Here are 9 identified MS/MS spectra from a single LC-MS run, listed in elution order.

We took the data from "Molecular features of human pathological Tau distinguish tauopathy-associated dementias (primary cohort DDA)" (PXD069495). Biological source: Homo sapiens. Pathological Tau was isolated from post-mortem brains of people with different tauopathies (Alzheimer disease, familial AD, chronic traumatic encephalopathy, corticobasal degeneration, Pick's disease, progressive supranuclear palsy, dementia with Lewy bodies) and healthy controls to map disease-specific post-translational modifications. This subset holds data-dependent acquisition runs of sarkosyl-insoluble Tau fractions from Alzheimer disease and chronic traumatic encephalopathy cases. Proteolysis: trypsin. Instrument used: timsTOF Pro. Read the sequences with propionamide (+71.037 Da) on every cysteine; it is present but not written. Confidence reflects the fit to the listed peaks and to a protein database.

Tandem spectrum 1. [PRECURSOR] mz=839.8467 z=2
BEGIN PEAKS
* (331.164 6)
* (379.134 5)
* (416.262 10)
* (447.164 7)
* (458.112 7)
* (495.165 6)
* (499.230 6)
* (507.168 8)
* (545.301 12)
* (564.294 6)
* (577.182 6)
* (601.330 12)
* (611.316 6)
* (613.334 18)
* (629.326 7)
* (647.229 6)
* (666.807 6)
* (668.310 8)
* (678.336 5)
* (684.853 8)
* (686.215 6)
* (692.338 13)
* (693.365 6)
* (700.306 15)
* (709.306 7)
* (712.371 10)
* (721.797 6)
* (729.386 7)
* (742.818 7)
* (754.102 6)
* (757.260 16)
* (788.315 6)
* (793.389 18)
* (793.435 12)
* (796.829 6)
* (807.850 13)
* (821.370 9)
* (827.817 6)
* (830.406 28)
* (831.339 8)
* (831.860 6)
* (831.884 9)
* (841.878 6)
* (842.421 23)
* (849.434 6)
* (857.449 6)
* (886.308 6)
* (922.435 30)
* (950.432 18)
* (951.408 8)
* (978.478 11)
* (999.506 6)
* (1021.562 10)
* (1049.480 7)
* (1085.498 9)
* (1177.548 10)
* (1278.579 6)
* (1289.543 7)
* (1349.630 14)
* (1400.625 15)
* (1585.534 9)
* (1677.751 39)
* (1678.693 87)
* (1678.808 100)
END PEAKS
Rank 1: SCQGM(+15.99)YETM(+15.99)EQLR
Assignment confidence: confident, 99%
Chemical formula: C66H107N19O26S3 | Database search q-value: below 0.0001 | Source protein: TBC1 domain family member 10B (TBC1D10B, Q4KMP7) | Protein's organism: Homo sapiens | Order taken from the database: S1-C2, Q11-R13
Fragment matches: 1678.693 -> parent | 922.435 -> y7 | 793.389 -> y6 | 757.260 -> b6 | 700.306 -> y11-H2O(2+) | 807.850 -> parent-CH4SO(2+) | 692.338 -> y5 | 545.301 -> y4 | 416.262 -> y3 | 1085.498 -> y8 | 507.168 -> CQGM(+15.99) internal | 831.339 -> parent-NH3(2+) | 729.386 -> y6-CH4SO | 1289.543 -> y10 | 709.306 -> y11(2+) | 447.164 -> b4 | 886.308 -> b7 | 577.182 -> b5-NH3

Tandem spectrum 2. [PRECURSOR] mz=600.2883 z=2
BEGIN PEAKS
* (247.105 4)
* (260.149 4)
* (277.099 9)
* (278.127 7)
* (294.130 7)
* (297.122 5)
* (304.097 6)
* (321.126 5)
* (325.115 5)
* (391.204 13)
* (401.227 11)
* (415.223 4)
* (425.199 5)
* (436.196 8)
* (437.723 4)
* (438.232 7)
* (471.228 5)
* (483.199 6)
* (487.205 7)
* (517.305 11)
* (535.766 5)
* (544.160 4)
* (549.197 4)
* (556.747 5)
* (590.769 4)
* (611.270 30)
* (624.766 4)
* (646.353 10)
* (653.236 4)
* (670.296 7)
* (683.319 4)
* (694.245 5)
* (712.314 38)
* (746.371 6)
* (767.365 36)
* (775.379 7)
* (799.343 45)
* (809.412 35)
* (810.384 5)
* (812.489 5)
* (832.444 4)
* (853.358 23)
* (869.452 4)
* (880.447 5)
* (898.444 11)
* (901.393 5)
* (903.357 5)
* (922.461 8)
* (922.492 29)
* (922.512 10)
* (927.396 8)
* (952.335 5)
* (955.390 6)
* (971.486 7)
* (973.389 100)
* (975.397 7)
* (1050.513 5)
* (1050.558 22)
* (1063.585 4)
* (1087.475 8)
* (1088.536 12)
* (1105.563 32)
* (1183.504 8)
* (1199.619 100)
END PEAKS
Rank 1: LLCSTGEYDK
Assignment confidence: confident, 99%
Chemical formula: C51H82N12O19S | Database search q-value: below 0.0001 | Source protein: Superkiller complex protein 3 (SKIC3, Q6PGP7) | Protein's organism: Homo sapiens | Order taken from the database: G6-E7, Y8-K10
Fragment matches: 973.389 -> y8 | 799.343 -> y7 | 712.314 -> y6 | 611.270 -> y5 | 401.227 -> b3 | 775.379 -> b7 | 487.205 -> y8(2+) | 955.390 -> y8-H2O | 425.199 -> y3

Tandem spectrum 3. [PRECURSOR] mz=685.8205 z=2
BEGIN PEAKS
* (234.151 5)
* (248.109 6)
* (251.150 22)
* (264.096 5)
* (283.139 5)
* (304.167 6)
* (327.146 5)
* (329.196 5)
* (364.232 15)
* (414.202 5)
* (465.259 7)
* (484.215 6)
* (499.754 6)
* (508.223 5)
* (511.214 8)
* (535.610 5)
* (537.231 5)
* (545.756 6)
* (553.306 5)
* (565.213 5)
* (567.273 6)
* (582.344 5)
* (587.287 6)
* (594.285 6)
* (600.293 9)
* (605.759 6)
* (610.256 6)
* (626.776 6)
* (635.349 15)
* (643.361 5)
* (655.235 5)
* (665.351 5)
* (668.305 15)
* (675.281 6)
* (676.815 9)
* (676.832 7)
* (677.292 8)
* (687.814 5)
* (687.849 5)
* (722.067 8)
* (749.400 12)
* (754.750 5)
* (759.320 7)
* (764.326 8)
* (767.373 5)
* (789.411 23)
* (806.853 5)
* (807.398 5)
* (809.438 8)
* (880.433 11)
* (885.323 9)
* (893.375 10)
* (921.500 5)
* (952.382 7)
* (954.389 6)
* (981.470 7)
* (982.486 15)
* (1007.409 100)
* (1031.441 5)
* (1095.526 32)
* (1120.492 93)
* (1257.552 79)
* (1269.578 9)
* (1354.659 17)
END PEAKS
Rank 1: LHLGGEAEMEER
Assignment confidence: confident, 99%
Chemical formula: C56H91N17O21S | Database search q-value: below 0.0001 | Source protein: LanC-like protein 2 (LANCL2, Q9NS86) | Protein's organism: Homo sapiens | Order taken from the database: A7-E8, M9-R12
Fragment matches: 1007.409 -> y9 | 1120.492 -> y10 | 1257.552 -> y11 | 251.150 -> b2 | 364.232 -> b3 | 893.375 -> y7 | 676.815 -> parent-H2O(2+) | 764.326 -> y6 | 675.281 -> y5-H2O | 807.398 -> b8

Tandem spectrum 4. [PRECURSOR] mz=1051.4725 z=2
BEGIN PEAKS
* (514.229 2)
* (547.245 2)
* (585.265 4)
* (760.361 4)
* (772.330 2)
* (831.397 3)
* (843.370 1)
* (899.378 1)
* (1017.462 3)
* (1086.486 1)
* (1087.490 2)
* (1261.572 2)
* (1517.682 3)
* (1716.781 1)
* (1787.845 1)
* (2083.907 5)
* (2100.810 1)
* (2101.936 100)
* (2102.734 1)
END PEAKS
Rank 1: GAGEAGAAGEAGSVGEAGGVNEER
Assignment confidence: probable, 90%
Chemical formula: C82H132N28O37 | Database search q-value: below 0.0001 | Source protein: Paraneoplastic antigen Ma6F (PNMA6F, A0A0J9YX94) | Protein's organism: Homo sapiens | Order taken from the database: G1-E4, G6-A7, G9-G12, S13-V14, G15-E16, G18-V20, N21-R24
Fragment matches: 2101.936 -> parent | 760.361 -> y7 | 585.265 -> b8 | 831.397 -> y8 | 1017.462 -> y10 | 1517.682 -> y16 | 514.229 -> b7 | 547.245 -> y4 | 1716.781 -> y19 | 1787.845 -> y20 | 899.378 -> b12

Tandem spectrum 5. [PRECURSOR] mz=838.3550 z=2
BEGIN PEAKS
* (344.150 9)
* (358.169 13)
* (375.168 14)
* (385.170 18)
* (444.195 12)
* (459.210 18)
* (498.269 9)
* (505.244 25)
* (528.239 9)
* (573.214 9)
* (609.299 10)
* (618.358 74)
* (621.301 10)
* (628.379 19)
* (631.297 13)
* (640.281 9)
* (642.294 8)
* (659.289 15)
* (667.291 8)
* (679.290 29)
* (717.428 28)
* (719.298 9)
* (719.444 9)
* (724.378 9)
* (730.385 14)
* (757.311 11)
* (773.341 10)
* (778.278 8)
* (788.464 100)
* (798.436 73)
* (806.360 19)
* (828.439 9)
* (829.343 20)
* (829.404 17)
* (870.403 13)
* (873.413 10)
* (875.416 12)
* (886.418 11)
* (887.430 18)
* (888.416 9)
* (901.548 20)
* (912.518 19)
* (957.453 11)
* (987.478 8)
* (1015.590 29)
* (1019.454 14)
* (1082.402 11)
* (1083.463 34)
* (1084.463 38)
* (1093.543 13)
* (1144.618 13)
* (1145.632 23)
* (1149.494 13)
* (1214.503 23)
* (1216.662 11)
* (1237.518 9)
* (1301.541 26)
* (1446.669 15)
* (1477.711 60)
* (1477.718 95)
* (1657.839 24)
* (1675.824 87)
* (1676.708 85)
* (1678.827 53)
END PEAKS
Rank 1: GM(+15.99)GLSMGSM(+15.99)ICGWDK
Assignment confidence: probable, 90%
Chemical formula: C68H110N18O23S4 | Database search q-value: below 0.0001 | Source protein: Proteasome subunit beta type-8 (PSMB8, P28062) | Protein's organism: Homo sapiens | Order taken from the database: G1-L4, G7-I10, G12-K15
Fragment matches: 1084.463 -> y9 iso1 | 1083.463 -> y9 | 679.290 -> y5 | 1301.541 -> y11 | 505.244 -> y4 | 1214.503 -> y10 | 829.343 -> parent-H2O(2+) | 806.360 -> parent-CH4SO(2+) | 375.168 -> b4 | 875.416 -> y7-CH4SO | 444.195 -> b5-H2O

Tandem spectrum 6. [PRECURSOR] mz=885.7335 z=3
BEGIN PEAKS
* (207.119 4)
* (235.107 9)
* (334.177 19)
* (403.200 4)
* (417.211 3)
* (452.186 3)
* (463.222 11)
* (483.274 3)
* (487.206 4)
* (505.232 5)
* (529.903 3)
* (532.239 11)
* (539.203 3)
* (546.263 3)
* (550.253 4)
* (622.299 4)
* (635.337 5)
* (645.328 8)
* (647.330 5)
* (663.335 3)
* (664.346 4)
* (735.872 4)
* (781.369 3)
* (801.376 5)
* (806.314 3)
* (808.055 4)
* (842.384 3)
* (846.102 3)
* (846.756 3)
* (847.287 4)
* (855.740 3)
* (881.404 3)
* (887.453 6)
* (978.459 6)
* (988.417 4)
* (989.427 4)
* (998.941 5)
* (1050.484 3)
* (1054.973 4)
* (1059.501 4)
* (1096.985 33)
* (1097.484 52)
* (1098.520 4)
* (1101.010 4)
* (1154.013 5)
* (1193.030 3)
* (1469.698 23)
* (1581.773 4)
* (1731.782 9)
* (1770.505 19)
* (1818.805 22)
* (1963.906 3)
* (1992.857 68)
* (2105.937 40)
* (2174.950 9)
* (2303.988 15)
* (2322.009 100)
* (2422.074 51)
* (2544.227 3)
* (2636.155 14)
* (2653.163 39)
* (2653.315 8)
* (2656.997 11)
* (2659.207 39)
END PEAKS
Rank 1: AYVESICSNNFDSFLHETHENK
Assignment confidence: probable, 90%
Chemical formula: C115H167N31O40S | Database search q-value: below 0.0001 | Source protein: Zinc finger CCCH-type antiviral protein 1 (ZC3HAV1, Q7Z2W4) | Protein's organism: Homo sapiens | Order taken from the database: A1-Y2, N9-K22
Fragment matches: 2322.009 -> y19 | 1992.857 -> y16 | 1097.484 -> y18(2+) iso1 | 2105.937 -> y17 | 1096.985 -> y18(2+) | 1818.805 -> y15 | 334.177 -> b3 | 2303.988 -> y19-H2O | 463.222 -> b4 | 532.239 -> b5-H2O | 235.107 -> b2 | 1731.782 -> y14 | 2174.950 -> y18-H2O | 645.328 -> b6-H2O | 635.337 -> a6 | 988.417 -> y16-NH3(2+) | 550.253 -> b5 | 663.335 -> b6

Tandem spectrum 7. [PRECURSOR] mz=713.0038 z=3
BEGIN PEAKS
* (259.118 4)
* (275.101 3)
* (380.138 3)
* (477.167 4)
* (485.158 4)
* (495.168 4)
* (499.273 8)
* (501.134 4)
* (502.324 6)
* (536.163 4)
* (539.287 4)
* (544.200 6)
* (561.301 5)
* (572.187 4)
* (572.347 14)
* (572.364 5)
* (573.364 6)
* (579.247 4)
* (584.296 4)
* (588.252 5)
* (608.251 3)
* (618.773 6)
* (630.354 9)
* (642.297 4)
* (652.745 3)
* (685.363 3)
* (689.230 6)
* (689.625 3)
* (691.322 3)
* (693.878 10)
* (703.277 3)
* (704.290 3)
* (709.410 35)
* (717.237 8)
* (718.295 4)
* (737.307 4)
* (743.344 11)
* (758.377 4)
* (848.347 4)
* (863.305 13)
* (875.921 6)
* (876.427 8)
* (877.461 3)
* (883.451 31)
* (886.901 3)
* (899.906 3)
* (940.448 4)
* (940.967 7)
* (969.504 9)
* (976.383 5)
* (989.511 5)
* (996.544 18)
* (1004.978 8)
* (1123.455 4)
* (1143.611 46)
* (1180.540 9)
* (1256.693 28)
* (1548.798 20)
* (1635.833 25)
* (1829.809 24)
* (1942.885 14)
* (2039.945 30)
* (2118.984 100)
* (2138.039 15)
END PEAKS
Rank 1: QEEDSYEIFICHANVIR
Assignment confidence: confident, 99%
Chemical formula: C93H141N25O31S | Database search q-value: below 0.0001 | Source protein: Serine/threonine-protein phosphatase PGAM5, mitochondrial (PGAM5, Q96HS1) | Protein's organism: Homo sapiens | Order taken from the database: Y6-E7, A13-R17
Fragment matches: 1143.611 -> y9 | 709.410 -> y6 | 883.451 -> y7 | 1256.693 -> y10 | 1635.833 -> y13 | 1548.798 -> y12 | 996.544 -> y8 | 572.347 -> y5 | 863.305 -> b7-H2O | 876.427 -> y14(2+) iso1 | 1004.978 -> y16(2+) | 875.921 -> y14(2+) | 976.383 -> b8-H2O | 572.187 -> b5-NH3 | 495.168 -> EDSY internal | 940.448 -> y15(2+) | 1123.455 -> b9-H2O | 485.158 -> b4-NH3

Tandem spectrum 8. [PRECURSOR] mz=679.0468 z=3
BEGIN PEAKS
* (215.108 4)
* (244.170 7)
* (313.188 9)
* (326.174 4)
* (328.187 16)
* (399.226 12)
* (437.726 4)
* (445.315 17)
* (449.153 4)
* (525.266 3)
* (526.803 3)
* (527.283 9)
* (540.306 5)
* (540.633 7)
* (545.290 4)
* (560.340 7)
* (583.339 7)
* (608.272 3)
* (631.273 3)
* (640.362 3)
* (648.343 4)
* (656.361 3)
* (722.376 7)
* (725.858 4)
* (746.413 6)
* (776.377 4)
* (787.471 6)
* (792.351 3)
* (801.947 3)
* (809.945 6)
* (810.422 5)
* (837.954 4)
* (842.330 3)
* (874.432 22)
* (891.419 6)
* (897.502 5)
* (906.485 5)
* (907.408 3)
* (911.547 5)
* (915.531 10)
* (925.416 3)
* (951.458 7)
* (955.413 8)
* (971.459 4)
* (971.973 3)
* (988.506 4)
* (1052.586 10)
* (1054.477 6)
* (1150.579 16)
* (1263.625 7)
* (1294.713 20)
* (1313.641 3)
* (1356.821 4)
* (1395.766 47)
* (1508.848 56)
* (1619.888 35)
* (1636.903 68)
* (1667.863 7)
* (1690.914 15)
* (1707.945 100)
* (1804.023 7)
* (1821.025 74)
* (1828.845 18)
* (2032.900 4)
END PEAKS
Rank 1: DVLAQITELHQNLDGLKK
Assignment confidence: confident, 99%
Chemical formula: C89H151N25O29 | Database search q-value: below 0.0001 | Source protein: Laminin subunit alpha-2 (LAMA2, P24043) | Protein's organism: Homo sapiens | Order taken from the database: D1-V2, N12-L13, G15-K18
Fragment matches: 1707.945 -> y15 | 1821.025 -> y16 | 1636.903 -> y14 | 1508.848 -> y13 | 1395.766 -> y12 | 1619.888 -> y14-NH3 | 1294.713 -> y11 | 445.315 -> y4 | 328.187 -> b3 | 1690.914 -> y15-NH3 | 399.226 -> b4 | 1052.586 -> y9 | 915.531 -> y8 | 313.188 -> LAQ internal | 527.283 -> b5 | 583.339 -> y10(2+) | 560.340 -> y5 | 787.471 -> y7 | 809.945 -> y14-H2O(2+) | 746.413 -> y13-NH3(2+) | 640.362 -> b6 | 526.803 -> y9(2+)

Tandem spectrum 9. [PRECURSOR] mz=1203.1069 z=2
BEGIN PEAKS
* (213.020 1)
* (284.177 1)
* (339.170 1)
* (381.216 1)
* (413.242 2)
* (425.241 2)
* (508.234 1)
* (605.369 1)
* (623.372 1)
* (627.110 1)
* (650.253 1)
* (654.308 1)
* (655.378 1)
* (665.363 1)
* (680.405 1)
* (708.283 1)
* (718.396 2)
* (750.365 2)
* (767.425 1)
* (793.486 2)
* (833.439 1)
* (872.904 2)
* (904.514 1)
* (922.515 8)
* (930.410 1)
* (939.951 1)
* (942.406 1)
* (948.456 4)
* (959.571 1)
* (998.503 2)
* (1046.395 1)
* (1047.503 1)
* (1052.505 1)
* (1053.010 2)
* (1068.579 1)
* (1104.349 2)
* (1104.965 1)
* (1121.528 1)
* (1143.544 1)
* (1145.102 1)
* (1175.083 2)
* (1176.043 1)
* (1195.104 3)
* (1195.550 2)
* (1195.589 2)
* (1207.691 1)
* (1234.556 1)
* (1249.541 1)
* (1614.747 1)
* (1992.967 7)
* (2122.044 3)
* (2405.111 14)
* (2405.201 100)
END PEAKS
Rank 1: GLLEPLGLECTFIDDISAYHK
Assignment confidence: probable, 90%
Chemical formula: C109H169N25O34S | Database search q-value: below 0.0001 | Source protein: Protein-arginine deiminase type-2 (PADI2, Q9Y2J8) | Protein's organism: Homo sapiens | Order taken from the database: G1-E4, P5-L6, C10-I13, I16-Y19, H20-K21
Fragment matches: 922.515 -> b9 | 1992.967 -> y17 | 948.456 -> y8 | 2122.044 -> b19 | 793.486 -> b8 | 413.242 -> b4 | 718.396 -> y6 | 1053.010 -> y18-NH3(2+) | 605.369 -> b6-H2O | 939.951 -> y16-NH3(2+) | 680.405 -> b7 | 623.372 -> b6 | 284.177 -> y2 | 904.514 -> b9-H2O | 1052.505 -> y18-H2O(2+)